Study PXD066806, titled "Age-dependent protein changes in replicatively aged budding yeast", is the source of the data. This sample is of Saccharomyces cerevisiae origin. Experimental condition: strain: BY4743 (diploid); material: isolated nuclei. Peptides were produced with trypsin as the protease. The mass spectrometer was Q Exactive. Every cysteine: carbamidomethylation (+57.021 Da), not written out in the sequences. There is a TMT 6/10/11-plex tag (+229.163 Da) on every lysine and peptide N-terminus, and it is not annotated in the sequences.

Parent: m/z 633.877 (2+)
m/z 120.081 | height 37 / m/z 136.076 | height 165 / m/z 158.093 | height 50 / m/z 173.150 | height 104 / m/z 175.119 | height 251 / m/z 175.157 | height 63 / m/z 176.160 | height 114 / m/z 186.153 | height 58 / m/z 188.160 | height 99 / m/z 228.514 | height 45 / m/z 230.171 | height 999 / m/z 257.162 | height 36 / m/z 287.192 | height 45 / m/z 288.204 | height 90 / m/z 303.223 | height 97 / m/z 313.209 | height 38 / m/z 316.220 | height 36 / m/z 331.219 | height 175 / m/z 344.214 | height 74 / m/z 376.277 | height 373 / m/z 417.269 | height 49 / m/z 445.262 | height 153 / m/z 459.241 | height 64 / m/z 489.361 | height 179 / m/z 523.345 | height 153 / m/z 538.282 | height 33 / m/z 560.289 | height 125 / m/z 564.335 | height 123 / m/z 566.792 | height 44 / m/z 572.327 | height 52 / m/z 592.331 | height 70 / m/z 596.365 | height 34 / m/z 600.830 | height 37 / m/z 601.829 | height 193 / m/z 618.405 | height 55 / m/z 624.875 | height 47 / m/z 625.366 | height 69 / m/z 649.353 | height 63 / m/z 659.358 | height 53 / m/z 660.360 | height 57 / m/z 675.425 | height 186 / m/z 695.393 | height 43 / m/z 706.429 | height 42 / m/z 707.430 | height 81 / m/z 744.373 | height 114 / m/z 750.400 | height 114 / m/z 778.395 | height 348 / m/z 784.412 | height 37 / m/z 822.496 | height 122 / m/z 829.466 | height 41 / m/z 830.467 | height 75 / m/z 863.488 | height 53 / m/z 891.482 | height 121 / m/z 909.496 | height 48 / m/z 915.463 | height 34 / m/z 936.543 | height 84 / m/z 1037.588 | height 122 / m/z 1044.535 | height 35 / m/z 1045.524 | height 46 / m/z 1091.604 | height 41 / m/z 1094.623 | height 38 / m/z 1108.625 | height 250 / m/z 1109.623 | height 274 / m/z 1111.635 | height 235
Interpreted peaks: cleaved tag 230.171; y1 376.277; b5 778.395; y4 675.425; y2 489.361; b1 331.219; b2 445.262; a3 564.335; y5 822.496; b6 891.482; a5 750.400; a1 303.223; y6 936.543; b3 592.331; precursor-NH3++ 625.366; b4 649.353; y3 618.405; a6 863.488; a2 417.269; precursor-H2O++ 624.875; Imm-F 120.081
Shortlist:
1) TNFGEIK [0.99]
Modified residues: only the fixed ones
Molecular formula: C52[13C]8H97N11[15N]2O16
Intensity explained: 49%
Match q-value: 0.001
Cleavage: one end was not made by the enzyme
Order not fixed by the main ion series: none